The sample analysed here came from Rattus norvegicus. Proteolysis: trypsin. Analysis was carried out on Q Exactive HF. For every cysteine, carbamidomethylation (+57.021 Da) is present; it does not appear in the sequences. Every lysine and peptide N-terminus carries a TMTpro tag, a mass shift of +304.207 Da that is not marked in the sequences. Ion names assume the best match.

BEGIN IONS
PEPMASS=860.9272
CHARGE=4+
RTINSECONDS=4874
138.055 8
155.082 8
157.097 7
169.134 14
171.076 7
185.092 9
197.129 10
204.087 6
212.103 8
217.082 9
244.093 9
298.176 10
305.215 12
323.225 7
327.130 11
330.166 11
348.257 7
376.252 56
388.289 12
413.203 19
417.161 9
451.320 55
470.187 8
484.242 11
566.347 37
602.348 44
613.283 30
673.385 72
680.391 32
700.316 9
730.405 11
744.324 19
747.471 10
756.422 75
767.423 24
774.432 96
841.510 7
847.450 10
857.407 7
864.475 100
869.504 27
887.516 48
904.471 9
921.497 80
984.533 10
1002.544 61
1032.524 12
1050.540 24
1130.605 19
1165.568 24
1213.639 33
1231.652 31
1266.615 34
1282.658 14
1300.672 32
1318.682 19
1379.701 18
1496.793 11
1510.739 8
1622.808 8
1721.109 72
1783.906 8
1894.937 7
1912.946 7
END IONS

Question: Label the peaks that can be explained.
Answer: y1 451.320 | y2 566.347 | y3 680.391 | y4 767.423 | y5 864.475 | y6 921.497 | y7 1050.540 | y8 1165.568 | y9 1266.615 | y10 1379.701 | y11 1510.739 | b1 376.252 | b3 602.348 | b4 673.385 | b5 774.432 | b6 887.516 | b7 1002.544 | b8 1130.605 | b9 1231.652 | b10 1318.682 | y5-NH3 847.450 | y6-NH3 904.471 | y7-H2O 1032.524 | b5-H2O 756.422 | b6-H2O 869.504 | b7-H2O 984.533 | b9-H2O 1213.639 | b10-H2O 1300.672 | b12-H2O 1496.793 | b15-H2O 1783.906 | b16-H2O 1912.946 | a1 348.257 | int. GP 155.082 | int. SP-CO 157.097 | int. PV-CO 169.134 | int. SP 185.092 | int. PV 197.129 | int. TD 217.082 | int. DQ 244.093 | int. PVT 298.176 | int. TLD 330.166 | int. PVTD 413.203 | int. TDAE 417.161 | int. PVTDA 484.242 | int. PVTDAE 613.283 | whole tag 305.215

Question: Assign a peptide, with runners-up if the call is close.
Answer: APEATLDQTSPVTDAEMLTDEGPSNDK
ID confidence: 0.99